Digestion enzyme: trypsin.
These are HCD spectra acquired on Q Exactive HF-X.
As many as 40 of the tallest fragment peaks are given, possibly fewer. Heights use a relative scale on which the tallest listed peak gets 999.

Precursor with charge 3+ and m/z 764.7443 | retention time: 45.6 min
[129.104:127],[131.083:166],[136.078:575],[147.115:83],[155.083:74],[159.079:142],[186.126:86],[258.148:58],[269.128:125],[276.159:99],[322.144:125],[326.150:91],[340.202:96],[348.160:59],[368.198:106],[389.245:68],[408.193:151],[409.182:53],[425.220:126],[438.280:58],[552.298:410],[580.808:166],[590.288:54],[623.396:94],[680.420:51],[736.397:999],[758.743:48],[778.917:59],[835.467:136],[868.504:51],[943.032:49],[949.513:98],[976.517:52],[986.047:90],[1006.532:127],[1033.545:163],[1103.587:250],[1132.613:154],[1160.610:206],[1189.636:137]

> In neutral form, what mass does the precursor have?
Mass (neutral) 2291.211 Da, computed as (m/z − 1.00728) × 3.

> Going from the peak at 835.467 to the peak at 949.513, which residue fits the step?
The match is asparagine (N): gap 114.046, residue mass 114.043.

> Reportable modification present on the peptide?
The answer is no.

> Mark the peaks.
147.115,y1 +K
276.159,y2 +E
389.245,y3 +I
736.397,y6 +PSY
835.467,y7 +V
949.513,y8 +N
1006.532,y9 +G
1103.587,y10 +P
552.298,y10^2
1160.610,y11 +G
580.808,y11^2
986.047,y20^2
159.079,b2 +SA
322.144,b3 +Y
976.517,b10
1033.545,b11 +G
1132.613,b12 +V
1189.636,b13 +G
778.917,b17^2
129.104,y1-H2O
258.148,y2-H2O
131.083,a2
758.743,p-H2O^3
155.083,int. GP
186.126,int. GK
269.128,int. PGN
326.150,int. GPGN
348.160,int. PSY
368.198,int. PGNV
438.280,int. PALGV
590.288,int. PSYIE
136.078,Imm-Y

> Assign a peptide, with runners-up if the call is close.
1. SAYSTGKPALGVGPGNVPSYIEK (firm, 99%)

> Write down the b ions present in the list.
b2, b3, b10, b11, b12, b13 and b17.

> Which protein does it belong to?
Aldehyde-alcohol dehydrogenase (CKN69_12380, A0A2R8A1J6, Carnobacterium divergens), residues 212 to 234; the same sequence is also encoded elsewhere (other genes: 2).

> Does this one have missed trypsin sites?
The peptide contains none.